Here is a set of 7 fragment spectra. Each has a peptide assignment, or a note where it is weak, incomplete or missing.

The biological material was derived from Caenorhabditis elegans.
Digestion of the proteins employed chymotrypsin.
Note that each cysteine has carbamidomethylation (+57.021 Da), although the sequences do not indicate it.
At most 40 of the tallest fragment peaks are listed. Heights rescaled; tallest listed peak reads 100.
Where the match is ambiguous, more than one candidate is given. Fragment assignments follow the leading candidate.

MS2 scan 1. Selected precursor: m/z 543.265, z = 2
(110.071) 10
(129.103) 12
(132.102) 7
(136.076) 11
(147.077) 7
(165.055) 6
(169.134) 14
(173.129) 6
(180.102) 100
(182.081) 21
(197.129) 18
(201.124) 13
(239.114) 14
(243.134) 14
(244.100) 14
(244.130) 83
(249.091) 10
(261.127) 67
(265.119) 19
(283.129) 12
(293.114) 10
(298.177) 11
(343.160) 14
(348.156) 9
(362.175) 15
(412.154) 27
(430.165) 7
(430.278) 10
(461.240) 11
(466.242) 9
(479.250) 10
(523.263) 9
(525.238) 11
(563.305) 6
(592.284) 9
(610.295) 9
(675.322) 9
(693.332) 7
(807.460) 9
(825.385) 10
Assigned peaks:
mz,ion
132.102,y(1) +L
239.114,b(2) +TH
466.242,b(5) +GGL
523.263,b(6) +G
610.295,b(7) +S
825.385,b(9) +TN
243.134,y(2)-H2O
592.284,b(7)-H2O
693.332,b(8)-H2O
110.071,immonium H
Likeliest peptide: THGGLGSTNEL
Certainty: fairly high
Backbone bonds with an ion: 6 of 10
Precursor neutral mass: 1084.515 Da
Residues whose order the peaks leave open: T1-H2, G3-L5, T8-N9

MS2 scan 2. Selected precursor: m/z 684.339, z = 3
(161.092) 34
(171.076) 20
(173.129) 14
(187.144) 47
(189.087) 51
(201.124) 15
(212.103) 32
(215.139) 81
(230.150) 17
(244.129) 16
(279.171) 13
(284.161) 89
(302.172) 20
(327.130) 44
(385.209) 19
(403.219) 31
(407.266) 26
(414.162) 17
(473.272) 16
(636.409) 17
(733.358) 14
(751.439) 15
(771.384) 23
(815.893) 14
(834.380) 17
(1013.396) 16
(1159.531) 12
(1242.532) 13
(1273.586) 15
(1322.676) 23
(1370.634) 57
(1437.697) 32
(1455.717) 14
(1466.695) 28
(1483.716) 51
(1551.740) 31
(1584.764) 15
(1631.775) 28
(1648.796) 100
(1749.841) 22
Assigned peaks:
mz,ion
279.171,y(2) +IF
407.266,y(3) +K
636.409,y(5) +TK
751.439,y(6) +D
1322.676,y(11)
1437.697,y(12) +D
1551.740,y(13) +N
1648.796,y(14) +P
1749.841,y(15) +T
189.087,b(2) +ST
302.172,b(3) +I
403.219,b(4) +T
1631.775,y(14)-NH3
815.893,y(14)-H2O++
171.076,b(2)-H2O
284.161,b(3)-H2O
385.209,b(4)-H2O
161.092,a(2)
187.144,internal-TI-CO
212.103,internal-PN
215.139,internal-TI
230.150,internal-TK
327.130,internal-PND
414.162,internal-PNDS
473.272,internal-DTKK
Likeliest peptide: STITPNDSNNQQDTKKIF
Certainty: high
Backbone bonds with an ion: 10 of 17
Species: Caenorhabditis elegans
Precursor neutral mass: 2049.995 Da
Residues whose order the peaks leave open: S1-T2, S8-Q12, T14-K15, I17-F18

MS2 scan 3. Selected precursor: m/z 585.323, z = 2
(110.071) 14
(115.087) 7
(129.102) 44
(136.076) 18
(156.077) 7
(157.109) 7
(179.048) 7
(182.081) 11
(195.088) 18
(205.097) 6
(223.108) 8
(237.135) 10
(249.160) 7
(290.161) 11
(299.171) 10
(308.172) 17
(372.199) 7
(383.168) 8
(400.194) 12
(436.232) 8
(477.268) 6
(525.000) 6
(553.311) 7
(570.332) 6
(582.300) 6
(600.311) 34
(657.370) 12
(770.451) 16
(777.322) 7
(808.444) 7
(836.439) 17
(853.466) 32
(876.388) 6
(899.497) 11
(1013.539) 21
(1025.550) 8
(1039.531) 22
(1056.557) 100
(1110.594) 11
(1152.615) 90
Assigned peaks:
mz,ion
570.332,y(5)
657.370,y(6) +S
770.451,y(7) +I
899.497,y(8) +E
1013.539,y(9) +N
400.194,b(3) +RNE
600.311,b(5) +IS
853.466,b(7) +PR
299.171,y(3)-H2O
553.311,y(5)-NH3
383.168,b(3)-NH3
582.300,b(5)-H2O
836.439,b(7)-NH3
372.199,a(3)
Likeliest peptide: RNEISPRQGL
Certainty: high
Backbone bonds with an ion: 6 of 9
Species: Caenorhabditis elegans
Precursor neutral mass: 1168.631 Da
Residues whose order the peaks leave open: P6-R7, Q8-L10

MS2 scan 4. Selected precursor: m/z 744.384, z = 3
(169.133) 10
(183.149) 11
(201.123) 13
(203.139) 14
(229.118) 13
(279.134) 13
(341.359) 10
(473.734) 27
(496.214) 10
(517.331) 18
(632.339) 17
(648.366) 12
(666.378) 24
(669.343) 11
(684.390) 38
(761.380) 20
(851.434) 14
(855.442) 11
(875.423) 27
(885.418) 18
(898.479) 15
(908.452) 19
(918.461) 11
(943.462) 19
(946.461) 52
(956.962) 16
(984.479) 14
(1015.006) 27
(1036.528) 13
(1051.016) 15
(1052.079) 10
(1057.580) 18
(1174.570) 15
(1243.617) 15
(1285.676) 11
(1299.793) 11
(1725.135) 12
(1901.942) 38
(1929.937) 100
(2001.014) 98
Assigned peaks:
mz,ion
203.139,y(2) +AL
1057.580,y(10)
1285.676,y(12) +VE
632.339,b(6)
761.380,b(7) +E
875.423,b(8) +N
946.461,b(9) +A
473.734,b(9)++
1174.570,b(11) +VE
851.434,b(16)++
908.452,b(17)++ +N
1929.937,b(18) +N
1015.006,b(19)++ +V
956.962,b(18)-NH3++
918.461,a(9)
1901.942,a(18)
201.123,internal-SI
229.118,internal-VE
Likeliest peptide: TRSSSIENAVESIGRNNNVAL
Certainty: fairly high
Backbone bonds with an ion: 9 of 20
Species: Caenorhabditis elegans
Precursor neutral mass: 2230.130 Da
Residues whose order the peaks leave open: T1-I6, V10-E11, S12-N16, A20-L21

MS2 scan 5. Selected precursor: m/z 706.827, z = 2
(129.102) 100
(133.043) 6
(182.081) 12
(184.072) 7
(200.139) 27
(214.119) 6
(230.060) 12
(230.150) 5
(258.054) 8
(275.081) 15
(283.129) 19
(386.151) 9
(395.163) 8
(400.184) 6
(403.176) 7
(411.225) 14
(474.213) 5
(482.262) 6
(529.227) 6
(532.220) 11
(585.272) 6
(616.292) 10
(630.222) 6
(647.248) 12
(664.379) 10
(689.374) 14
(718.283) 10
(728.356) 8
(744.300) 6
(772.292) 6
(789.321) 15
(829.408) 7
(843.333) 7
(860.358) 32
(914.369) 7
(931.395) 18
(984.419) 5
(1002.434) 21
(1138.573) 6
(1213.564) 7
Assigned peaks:
mz,ion
182.081,y(1) +Y
283.129,y(2) +T
411.225,y(3) +K
482.262,y(4) +A
1138.573,y(11)
275.081,b(2) +CN
403.176,b(3) +K
532.220,b(4) +E
647.248,b(5) +D
718.283,b(6) +A
789.321,b(7) +A
395.163,b(7)++
860.358,b(8) +A
931.395,b(9) +A
1002.434,b(10) +A
616.292,b(12)++ +KT
258.054,b(2)-NH3
386.151,b(3)-NH3
630.222,b(5)-NH3
772.292,b(7)-NH3
843.333,b(8)-NH3
914.369,b(9)-NH3
984.419,b(10)-H2O
1213.564,b(12)-H2O
133.043,a(1)
200.139,internal-AK
214.119,internal-AAA
230.150,internal-KT
Likeliest peptide: CNKEDAAAAAKTY
Certainty: high
Backbone bonds with an ion: 11 of 12
Species: Caenorhabditis elegans
Precursor neutral mass: 1411.639 Da
Residues whose order the peaks leave open: C1-N2

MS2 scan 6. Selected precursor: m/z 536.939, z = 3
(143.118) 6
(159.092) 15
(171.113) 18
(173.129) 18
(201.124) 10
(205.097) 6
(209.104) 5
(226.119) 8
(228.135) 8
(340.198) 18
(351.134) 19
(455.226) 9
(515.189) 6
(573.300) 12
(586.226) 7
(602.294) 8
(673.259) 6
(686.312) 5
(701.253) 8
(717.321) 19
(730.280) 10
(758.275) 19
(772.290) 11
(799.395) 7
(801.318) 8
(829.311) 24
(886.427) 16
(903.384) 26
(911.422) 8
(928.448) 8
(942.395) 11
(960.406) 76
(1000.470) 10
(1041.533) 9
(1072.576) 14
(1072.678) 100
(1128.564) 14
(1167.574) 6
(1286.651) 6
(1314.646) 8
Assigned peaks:
mz,ion
201.124,b(2) +LS
173.129,a(2)
159.092,immonium W
Likeliest peptide: LSITRDPTDNKWY
Certainty: low
Precursor neutral mass: 1607.795 Da

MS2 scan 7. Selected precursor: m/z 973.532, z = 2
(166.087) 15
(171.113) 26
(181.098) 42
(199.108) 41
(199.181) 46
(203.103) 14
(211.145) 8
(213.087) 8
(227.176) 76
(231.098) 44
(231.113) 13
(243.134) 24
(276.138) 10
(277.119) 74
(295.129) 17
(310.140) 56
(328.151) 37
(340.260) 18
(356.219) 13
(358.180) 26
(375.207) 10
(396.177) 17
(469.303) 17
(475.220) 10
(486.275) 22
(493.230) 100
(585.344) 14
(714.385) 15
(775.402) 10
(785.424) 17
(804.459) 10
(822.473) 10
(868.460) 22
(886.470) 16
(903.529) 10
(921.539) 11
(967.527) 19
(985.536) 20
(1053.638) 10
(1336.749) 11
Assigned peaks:
mz,ion
166.087,y(1) +F
295.129,y(2) +E
396.177,y(3) +T
493.230,y(4) +P
227.176,b(2) +LL
340.260,b(3) +L
469.303,b(4) +E
1053.638,b(9)
277.119,y(2)-H2O
475.220,y(4)-H2O
1336.749,b(12)-H2O
199.181,a(2)
171.113,internal-PT-CO
181.098,internal-PT-H2O
199.108,internal-PT
203.103,internal-TE-CO
211.145,internal-PI
213.087,internal-TE-H2O
231.098,internal-TE
243.134,internal-LE
276.138,internal-M[Oxidation]K
310.140,internal-PTE-H2O
328.151,internal-PTE
356.219,internal-LLE
358.180,internal-PIM[Oxidation]
375.207,internal-M[Oxidation]KV
486.275,internal-PIM[Oxidation]K
585.344,internal-PIM[Oxidation]KV
714.385,internal-PIM[Oxidation]KVE
Likeliest peptide: LLLEPIM[Oxidation]KVEATVPTEF
Certainty: high
Backbone bonds with an ion: 8 of 16
Species: Caenorhabditis elegans
Precursor neutral mass: 1945.049 Da
Residues whose order the peaks leave open: P5-V9, E10-V13